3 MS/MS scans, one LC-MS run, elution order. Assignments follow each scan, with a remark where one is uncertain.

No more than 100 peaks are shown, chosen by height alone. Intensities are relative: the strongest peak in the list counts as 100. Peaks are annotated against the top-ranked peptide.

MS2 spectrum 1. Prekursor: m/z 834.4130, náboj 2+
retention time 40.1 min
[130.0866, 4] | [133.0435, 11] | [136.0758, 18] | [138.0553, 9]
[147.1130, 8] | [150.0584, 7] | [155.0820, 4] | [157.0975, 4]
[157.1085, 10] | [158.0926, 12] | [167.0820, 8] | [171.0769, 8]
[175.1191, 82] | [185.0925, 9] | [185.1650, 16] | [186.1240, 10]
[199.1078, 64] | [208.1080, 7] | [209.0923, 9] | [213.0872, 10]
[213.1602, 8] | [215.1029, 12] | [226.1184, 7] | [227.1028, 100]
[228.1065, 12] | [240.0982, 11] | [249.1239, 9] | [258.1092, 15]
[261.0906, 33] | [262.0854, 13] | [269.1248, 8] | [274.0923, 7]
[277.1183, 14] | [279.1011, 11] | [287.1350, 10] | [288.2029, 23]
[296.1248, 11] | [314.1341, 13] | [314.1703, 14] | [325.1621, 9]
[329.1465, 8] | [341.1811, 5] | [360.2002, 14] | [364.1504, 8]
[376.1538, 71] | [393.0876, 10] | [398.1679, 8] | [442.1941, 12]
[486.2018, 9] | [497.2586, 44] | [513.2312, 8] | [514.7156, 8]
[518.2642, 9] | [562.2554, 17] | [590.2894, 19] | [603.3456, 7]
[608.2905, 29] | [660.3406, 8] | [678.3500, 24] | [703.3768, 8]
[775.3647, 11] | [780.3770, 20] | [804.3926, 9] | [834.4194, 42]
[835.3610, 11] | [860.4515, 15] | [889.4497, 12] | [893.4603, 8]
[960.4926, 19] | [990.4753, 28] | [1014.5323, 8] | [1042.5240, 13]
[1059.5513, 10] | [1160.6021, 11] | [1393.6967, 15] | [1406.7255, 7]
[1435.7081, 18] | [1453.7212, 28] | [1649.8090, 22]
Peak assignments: no ion series assigned
Suggested sequence: none found
Observed mass: 1666.811 Da

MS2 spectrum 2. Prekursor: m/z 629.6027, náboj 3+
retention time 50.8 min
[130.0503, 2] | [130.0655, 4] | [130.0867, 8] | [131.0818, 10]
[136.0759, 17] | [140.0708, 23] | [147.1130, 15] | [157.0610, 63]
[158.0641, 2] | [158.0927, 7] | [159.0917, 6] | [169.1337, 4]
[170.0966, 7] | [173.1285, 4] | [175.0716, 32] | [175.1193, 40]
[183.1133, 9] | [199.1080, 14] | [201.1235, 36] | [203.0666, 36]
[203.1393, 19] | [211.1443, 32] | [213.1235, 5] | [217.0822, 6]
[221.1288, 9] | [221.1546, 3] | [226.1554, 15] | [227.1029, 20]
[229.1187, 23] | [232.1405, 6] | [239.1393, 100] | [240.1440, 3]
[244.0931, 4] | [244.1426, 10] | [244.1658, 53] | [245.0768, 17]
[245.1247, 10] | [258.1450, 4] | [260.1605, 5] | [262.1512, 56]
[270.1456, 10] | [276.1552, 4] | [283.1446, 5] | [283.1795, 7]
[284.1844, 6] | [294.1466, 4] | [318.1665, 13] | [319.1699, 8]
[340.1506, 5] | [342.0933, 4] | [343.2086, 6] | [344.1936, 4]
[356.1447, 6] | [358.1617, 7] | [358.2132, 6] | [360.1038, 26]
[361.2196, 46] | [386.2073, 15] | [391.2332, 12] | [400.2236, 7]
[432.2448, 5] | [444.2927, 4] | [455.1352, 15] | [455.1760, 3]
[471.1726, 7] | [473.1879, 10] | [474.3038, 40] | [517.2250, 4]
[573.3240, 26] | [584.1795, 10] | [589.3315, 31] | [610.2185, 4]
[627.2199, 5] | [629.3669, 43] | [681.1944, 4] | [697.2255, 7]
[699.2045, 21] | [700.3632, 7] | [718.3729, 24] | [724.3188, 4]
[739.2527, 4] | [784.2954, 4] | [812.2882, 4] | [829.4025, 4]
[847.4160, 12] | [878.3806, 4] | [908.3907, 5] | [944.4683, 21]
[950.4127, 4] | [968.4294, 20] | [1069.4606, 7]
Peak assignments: y1 (175.1193); y2 (262.1512); y3 (361.2196); y4 (474.3038); y5 (589.3315); y6 (718.3729); y7 (847.4160); y8 (944.4683); b2 (203.0666); b4 (455.1352); b5 (584.1795); b6 (699.2045); b7 (812.2882); y1-17 (158.0927); y2-18 (244.1426); y2-17 (245.1247); y3-18 (343.2086); y3-17 (344.1936); y6-18 (700.3632); y7-18 (829.4025); b6-18 (681.1944); a2 (175.0716); a7 (784.2954); int(EDI-18) (340.1506); int(PEE) (356.1447); int(EDI) (358.1617); int(PEED) (471.1726)
Suggested sequence: SDLDEDIMPEEDIVSR plus an aluminium ion in place of three protons (+23.958 Da), site not determined
Probability: 0.90
Observed mass: 1885.786 Da

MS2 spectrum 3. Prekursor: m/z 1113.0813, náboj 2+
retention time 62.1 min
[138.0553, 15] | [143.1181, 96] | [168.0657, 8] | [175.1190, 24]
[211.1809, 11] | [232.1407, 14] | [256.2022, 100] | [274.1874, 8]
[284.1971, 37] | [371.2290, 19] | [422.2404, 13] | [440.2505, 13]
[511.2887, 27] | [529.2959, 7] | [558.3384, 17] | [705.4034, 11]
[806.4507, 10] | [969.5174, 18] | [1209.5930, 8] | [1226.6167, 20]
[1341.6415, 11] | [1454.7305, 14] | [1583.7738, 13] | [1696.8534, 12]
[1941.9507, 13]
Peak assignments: y1 (175.1190); y2 (274.1874); y5 (558.3384); y6 (705.4034); y7 (806.4507); y8 (969.5174); y10 (1226.6167); y11 (1341.6415); y12 (1454.7305); y13 (1583.7738); y14 (1696.8534); y17 (1941.9507); b2 (284.1971); b3 (371.2290); b5 (529.2959); y10-17 (1209.5930); b4-18 (440.2505); b5-18 (511.2887); a1 (143.1181); a2 (256.2022)
Suggested sequence: [+57.0215]-LISSALELDQEYTFGQVVR
Probability: 0.65
Observed mass: 2224.148 Da

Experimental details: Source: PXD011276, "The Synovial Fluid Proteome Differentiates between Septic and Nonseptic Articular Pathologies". The sample originates from Equus caballus. The study profiles the equine synovial fluid proteome to find protein markers that separate septic from non-septic joint disease, and osteoarthritis from osteochondrosis. Synovial fluid from clinically diagnosed horses and from healthy abattoir joints was compared by label-free quantitative proteomics. The runs here cover the healthy, osteoarthritis and osteochondrosis groups. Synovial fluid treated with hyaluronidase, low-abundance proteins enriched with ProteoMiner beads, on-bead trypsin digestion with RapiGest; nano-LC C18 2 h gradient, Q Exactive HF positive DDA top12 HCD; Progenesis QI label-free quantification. Sample details: material: synovial fluid; health: healthy; collection: post mortem, abattoir; extract: ProteoMiner low-abundance protein enrichment, on-bead tryptic digest. Proteins were digested with trypsin.